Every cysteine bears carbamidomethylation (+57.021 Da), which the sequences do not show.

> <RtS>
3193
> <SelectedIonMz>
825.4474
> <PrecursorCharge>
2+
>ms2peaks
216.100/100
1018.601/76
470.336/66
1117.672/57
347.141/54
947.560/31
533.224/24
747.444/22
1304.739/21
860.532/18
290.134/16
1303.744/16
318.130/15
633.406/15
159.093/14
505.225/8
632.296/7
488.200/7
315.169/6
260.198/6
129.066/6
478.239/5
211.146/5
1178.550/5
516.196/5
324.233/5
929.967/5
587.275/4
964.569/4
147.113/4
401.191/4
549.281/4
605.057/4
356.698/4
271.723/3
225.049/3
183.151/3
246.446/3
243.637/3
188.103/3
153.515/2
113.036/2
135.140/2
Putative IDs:
1) TNMWVASINYPLLK	0.99
Molecular formula: C77H120N18O20S | Share of listed intensity explained: 89% | Protein match: Protein ABHD12B (ABHD12B, Q7Z5M8) | Protein positions: 247-260 | Organism: Homo sapiens | Neutral mass: 1648.880 Da
Fragment annotation:
| m/z | ion |
|---|---|
| 216.100 | b2 |
| 1018.601 | y9 |
| 470.336 | y4 |
| 1117.672 | y10 |
| 347.141 | b3 |
| 947.560 | y8 |
| 533.224 | b4 |
| 747.444 | y6 |
| 1304.739 | y11 13C |
| 860.532 | y7 |
| 290.134 | MW-CO internal |
| 1303.744 | y11 |
| 318.130 | MW internal |
| 633.406 | y5 |
| 159.093 | imm. W |
| 505.225 | a4 |
| 632.296 | b5 |
| 315.169 | SIN internal |
| 260.198 | y2 |
| 211.146 | PL internal |
| 516.196 | b4-NH3 |
| 147.113 | y1 |
| 183.151 | PL-CO internal |
| 188.103 | a2 |

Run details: The sample was sourced from Homo sapiens. Peptides were fragmented with HCD.